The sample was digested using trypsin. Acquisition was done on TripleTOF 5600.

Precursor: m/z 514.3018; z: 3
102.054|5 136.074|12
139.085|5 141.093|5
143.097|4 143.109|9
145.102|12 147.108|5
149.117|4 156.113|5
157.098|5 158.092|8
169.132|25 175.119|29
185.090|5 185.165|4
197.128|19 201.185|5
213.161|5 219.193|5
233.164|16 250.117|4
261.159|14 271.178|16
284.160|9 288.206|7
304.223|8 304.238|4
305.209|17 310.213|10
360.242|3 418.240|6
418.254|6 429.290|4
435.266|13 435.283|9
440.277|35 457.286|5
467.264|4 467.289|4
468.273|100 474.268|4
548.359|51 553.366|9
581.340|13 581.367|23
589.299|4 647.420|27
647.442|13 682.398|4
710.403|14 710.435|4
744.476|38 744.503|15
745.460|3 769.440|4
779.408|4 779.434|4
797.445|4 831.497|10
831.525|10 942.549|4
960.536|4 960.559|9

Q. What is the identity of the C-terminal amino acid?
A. It is arginine (R).

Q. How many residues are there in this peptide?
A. Length: 10 residues.

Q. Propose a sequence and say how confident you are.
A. (+304.21)-YIESPVLFLR
Chance of being right: 99%

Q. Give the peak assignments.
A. 175.119 is y1 | 288.206 is y2 | 435.266 is y3 | 548.359 is y4 | 647.420 is y5 | 744.476 is y6 | 831.497 is y7 | 960.559 is y8 | 468.273 is b1 | 581.367 is b2 | 710.403 is b3 | 797.445 is b4 | 158.092 is y1-NH3 | 271.178 is y2-NH3 | 418.240 is y3-NH3 | 942.549 is y8-H2O | 779.434 is b4-H2O | 440.277 is a1 | 553.366 is a2 | 682.398 is a3 | 769.440 is a4 | 169.132 is PV-CO internal | 185.165 is VL-CO internal | 197.128 is PV internal | 213.161 is VL internal | 233.164 is LF-CO internal | 261.159 is LF internal | 284.160 is SPV internal | 310.213 is PVL internal | 102.054 is imm(E) | 136.074 is imm(Y)